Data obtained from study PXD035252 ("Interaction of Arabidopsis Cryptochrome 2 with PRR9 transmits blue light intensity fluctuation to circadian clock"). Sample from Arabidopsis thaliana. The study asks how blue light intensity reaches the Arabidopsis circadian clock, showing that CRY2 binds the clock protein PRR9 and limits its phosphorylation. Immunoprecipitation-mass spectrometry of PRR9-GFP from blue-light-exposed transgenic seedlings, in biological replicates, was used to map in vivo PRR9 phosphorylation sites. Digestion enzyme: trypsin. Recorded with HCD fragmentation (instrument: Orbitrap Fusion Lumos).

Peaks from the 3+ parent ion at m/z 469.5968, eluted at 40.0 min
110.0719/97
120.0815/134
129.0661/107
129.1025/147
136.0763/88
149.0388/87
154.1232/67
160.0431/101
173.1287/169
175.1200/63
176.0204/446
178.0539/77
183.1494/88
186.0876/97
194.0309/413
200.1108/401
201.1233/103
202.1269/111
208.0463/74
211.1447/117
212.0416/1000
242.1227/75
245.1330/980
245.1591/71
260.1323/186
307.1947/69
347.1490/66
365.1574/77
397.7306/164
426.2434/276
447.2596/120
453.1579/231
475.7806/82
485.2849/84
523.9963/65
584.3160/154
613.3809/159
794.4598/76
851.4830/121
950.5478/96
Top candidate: AGQTVVGPIHGVSGK (probable)
Modified residues: none
Calculated monoisotopic mass: 1405.7678 Da
Precursor error: +0.6 ppm
Share of listed intensity explained: 20%
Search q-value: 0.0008
Measured neutral mass: 1405.769 Da
Stretches of unproven order: A1-G2, Q3-V5, P8-I9, G11-K15
What each peak is:
110.0719/97 Imm-H
120.0815/134 ?
129.0661/107 b2
129.1025/147 y1-18
136.0763/88 ?
149.0388/87 ?
154.1232/67 ?
160.0431/101 ?
173.1287/169 ?
175.1200/63 ?
176.0204/446 ?
178.0539/77 ?
183.1494/88 ?
186.0876/97 ?
194.0309/413 ?
200.1108/401 ?
201.1233/103 ?
202.1269/111 ?
208.0463/74 ?
211.1447/117 ?
212.0416/1000 ?
242.1227/75 ?
245.1330/980 ?
245.1591/71 ?
260.1323/186 ?
307.1947/69 ?
347.1490/66 ?
365.1574/77 ?
397.7306/164 y8^2
426.2434/276 y9^2
447.2596/120 y5
453.1579/231 ?
475.7806/82 y10^2
485.2849/84 ?
523.9963/65 ?
584.3160/154 y6
613.3809/159 ?
794.4598/76 y8
851.4830/121 y9
950.5478/96 y10